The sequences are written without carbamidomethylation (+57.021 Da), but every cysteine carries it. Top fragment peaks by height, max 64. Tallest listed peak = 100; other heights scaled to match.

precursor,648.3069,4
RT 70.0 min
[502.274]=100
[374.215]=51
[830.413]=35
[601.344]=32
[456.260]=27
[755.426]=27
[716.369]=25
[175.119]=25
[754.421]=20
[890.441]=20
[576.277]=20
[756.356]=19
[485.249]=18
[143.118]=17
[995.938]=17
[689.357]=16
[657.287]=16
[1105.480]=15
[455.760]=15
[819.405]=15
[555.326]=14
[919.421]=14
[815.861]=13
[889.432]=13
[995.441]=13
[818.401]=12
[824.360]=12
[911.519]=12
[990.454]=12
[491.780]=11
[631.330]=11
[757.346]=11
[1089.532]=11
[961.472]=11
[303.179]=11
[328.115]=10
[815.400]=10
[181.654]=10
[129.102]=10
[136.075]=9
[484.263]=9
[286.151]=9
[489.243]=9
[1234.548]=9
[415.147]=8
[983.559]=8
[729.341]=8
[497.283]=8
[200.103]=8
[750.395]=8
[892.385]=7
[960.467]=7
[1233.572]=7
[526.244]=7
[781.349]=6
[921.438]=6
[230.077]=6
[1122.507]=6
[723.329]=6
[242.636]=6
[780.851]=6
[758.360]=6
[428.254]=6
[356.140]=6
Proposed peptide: GLMSHMVYADKPDDSINDVQAQR
Certainty: very high
Other contenders: none
Modifications: none; Theoretical neutral mass: 2589.1952 Da; Precursor error: +1.3 ppm; Matched intensity: 57%; Bonds covered: 17 of 22; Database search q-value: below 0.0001; Protein: Alanine racemase (alr, P9WQA9); Residues: 168-190; Protein's organism: Mycobacterium tuberculosis; Neutral mass: 2589.198 Da; Residues the ladder does not order: G1-H5, P12-D13
Peak assignments: 136.08 is imm Y, 143.12 is a2, 175.12 is y1, 200.10 is int. QA, 230.08 is int. ND, 286.15 is y2-NH3, 303.18 is y2, 328.12 is int. PDD, 356.14 is int. MSH, 374.22 is y3, 415.15 is int. PDDS, 484.26 is y4-H2O, 485.25 is y4-NH3, 502.27 is y4, 526.24 is b5, 601.34 is y5, 657.29 is b6, 716.37 is y6, 723.33 is b13 2+, 756.36 is b7, 780.85 is b14 2+, 781.35 is b14 2+ isotope, 824.36 is b15 2+, 830.41 is y7, 919.42 is b8, 990.45 is b9, 995.44 is b18 2+, 995.94 is b18 2+ isotope, 1105.48 is b10, 1233.57 is b11
Likely interfering peptide: RGEIVAQVGAAAELSDAQR/3 at m/z 647.68, with 456.26 is b4, 489.24 is y4, 555.33 is b5, 576.28 is y5, 689.36 is y6, 754.42 is b7, 818.40 is y7, 889.43 is y8

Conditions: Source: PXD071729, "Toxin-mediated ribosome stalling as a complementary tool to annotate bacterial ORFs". Organism(s): Mycobacterium tuberculosis H37Rv. Enzymatic digestion was performed using trypsin. The measurements were made on Orbitrap Eclipse.